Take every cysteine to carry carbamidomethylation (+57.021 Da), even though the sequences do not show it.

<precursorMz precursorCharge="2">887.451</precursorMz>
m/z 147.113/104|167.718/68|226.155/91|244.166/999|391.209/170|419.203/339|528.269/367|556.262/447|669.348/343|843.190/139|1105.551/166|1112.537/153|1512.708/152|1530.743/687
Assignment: (pyro)-QLGHHIGFLSVQDDPK
Confidence: 90%
Modified residues: cyclisation to pyroglutamate on the N-terminus; Chemical formula: C80H120N22O24; From protein: Nebulin (Neb, A0A571BF58); Residues: 2310-2325; Precursor neutral mass: 1772.887 Da; Order taken from the database: Q1-H4, G7-D14
Fragment ions: {"147.113": "y1", "226.155": "y2-H2O", "244.166": "y2", "391.209": "a4", "419.203": "b4", "528.269": "b10-H2O²⁺", "556.262": "b5", "669.348": "b6", "1105.551": "y10", "1530.743": "b14"}

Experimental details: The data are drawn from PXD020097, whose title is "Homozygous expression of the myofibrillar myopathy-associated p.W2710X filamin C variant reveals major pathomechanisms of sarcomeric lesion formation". Organism of origin: Mus musculus. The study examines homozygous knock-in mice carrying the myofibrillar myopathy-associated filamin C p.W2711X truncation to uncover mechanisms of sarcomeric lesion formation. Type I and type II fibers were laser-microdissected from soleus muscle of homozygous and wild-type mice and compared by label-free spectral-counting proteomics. Recorded for this sample: material: soleus muscle fiber sarcoplasm, laser-microdissected; extract: tryptic digest. Protease: trypsin. The mass spectrometer was Q Exactive.